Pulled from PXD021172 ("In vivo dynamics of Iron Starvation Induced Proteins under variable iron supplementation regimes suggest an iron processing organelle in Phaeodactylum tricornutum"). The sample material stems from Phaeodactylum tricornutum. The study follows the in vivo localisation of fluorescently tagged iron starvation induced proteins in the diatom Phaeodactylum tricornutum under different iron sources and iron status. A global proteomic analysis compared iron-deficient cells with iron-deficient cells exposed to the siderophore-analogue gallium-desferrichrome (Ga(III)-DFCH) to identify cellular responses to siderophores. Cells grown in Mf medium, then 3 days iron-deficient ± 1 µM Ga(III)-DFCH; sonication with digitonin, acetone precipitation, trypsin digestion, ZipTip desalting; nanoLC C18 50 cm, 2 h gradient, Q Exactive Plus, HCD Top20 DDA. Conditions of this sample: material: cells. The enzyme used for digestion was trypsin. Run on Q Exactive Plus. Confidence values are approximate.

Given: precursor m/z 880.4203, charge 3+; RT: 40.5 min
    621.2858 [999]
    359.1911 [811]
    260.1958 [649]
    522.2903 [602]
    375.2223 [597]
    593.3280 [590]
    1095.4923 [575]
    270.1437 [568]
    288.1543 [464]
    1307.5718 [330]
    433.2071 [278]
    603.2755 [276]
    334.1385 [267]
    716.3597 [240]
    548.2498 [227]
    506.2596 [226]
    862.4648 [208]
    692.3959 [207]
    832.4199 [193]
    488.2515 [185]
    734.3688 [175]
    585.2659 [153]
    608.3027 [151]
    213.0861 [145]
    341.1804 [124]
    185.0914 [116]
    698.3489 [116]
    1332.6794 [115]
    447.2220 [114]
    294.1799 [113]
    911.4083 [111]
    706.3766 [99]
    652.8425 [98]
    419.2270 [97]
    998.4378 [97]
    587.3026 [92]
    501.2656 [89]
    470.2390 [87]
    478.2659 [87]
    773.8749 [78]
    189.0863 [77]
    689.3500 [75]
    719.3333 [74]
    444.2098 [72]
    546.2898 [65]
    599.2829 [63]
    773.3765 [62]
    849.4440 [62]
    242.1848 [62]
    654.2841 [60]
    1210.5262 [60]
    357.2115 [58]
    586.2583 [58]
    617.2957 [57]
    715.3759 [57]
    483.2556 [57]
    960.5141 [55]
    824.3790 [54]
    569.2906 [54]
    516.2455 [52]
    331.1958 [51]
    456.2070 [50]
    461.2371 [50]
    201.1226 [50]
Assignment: KAEDQFLKDGTVPDPSSTDNAEFK (confidence 99%)
Modifications: none
Elemental formula: C114H175N29O43
Calculated mass: 2638.2399 Da
Explained intensity: 20%
Cleavages seen: 12 of 23
Measured neutral mass: 2638.239 Da
Peak assignments: 294.18 [y_2]; 357.21 [internal LKD]; 444.21 [b_4]; 456.21 [y_8²⁺]; 548.25 [y_10²⁺]; 608.30 [y_5]; 654.28 [y_12²⁺]; 715.38 [b_13²⁺]; 719.33 [b_6]; 824.38 [y_7]; 832.42 [b_7]; 911.41 [y_8]; 960.51 [b_8]; 998.44 [y_9]; 1095.49 [y_10]; 1210.53 [y_11]; 1307.57 [y_12]; 1332.68 [b_12]